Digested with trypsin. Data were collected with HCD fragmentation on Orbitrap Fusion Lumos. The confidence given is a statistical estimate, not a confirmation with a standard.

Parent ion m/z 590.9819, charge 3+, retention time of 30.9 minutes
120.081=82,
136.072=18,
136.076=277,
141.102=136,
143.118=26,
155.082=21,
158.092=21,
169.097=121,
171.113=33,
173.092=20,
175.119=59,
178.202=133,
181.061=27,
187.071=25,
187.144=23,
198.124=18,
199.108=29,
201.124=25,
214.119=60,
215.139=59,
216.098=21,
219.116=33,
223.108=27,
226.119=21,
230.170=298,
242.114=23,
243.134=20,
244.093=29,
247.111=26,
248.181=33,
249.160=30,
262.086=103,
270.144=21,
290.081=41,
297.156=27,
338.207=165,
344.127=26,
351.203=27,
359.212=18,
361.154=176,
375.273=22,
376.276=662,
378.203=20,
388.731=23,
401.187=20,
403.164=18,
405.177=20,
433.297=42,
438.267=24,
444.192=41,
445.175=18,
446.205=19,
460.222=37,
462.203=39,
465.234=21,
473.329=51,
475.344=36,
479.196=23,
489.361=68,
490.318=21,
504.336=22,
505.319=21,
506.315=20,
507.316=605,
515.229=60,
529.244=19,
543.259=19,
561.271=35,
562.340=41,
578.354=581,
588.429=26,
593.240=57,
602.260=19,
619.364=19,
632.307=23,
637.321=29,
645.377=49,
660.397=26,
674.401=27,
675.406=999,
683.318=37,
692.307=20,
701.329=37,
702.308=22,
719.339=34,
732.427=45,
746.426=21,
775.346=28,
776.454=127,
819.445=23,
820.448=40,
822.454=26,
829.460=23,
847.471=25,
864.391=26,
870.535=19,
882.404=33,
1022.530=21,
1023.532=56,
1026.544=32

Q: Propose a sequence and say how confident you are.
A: {"VNM(+15.99)VTASYITPAMK(+229.16)": "99%"}

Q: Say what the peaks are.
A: [(136.076, "Imm-Y"), (141.102, "internal PA-CO"), (155.082, "internal TA-H2O"), (169.097, "internal PA"), (171.113, "internal TP-CO"), (173.092, "internal TA"), (187.144, "internal IT-CO"), (199.108, "internal TP"), (201.124, "internal VT"), (214.119, "b2"), (215.139, "internal IT"), (219.116, "internal M(+15.99)V-CO"), (230.170, "tag ion"), (247.111, "internal M(+15.99)V"), (262.086, "internal NM(+15.99)"), (270.144, "internal TPA"), (297.156, "b3-CH4SO"), (338.207, "y4^2"), (344.127, "b3-NH3"), (361.154, "b3"), (376.276, "y1"), (378.203, "internal YIT"), (388.731, "y5^2"), (401.187, "internal TPAM"), (460.222, "b4"), (462.203, "internal NM(+15.99)VT"), (465.234, "internal SYIT"), (507.316, "y2"), (543.259, "b5-H2O"), (561.271, "b5"), (578.354, "y3"), (632.307, "b6"), (675.406, "y4"), (701.329, "b7-H2O"), (702.308, "b7-NH3"), (719.339, "b7"), (776.454, "y5"), (864.391, "b8-H2O"), (882.404, "b8")]

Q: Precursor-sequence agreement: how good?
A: Calculation gives m/z 590.9826, hence an error of -1.1 ppm.